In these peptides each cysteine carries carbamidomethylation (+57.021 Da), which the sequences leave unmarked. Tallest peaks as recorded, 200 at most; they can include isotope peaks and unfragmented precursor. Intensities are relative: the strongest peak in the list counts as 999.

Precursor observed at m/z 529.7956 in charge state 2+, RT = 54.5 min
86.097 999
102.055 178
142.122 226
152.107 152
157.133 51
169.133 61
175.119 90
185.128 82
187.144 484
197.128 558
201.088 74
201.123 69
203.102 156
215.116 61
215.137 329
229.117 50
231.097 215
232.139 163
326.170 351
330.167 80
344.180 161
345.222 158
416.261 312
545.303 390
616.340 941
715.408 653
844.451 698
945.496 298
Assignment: LTEVAEAIGR, very high
Mods: none | Precursor error: -0.1 ppm | Bonds covered: 9 of 9
Marked peaks:
mz,ion
86.097,immonium L/I
102.055,immonium E
157.133,int. AI-CO
175.119,y1
185.128,int. AI
187.144,a2
197.128,b2-H2O
201.088,int. AE
201.123,int. EV-CO
203.102,int. TE-CO
215.116,y2-NH3
215.137,b2
229.117,int. EV
231.097,int. TE
232.139,y2
326.170,b3-H2O
330.167,int. TEV
344.180,b3
345.222,y3
416.261,y4
545.303,y5
616.340,y6
715.408,y7
844.451,y8
945.496,y9

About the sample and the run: The sample was prepared from Microbacterium sp. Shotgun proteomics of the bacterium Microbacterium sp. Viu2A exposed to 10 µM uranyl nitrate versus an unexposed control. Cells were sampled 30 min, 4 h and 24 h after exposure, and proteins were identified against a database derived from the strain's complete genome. Conditions of this sample: strain: Viu2A. Proteins were subjected to digestion with trypsin. Which instrument? Q Exactive HF.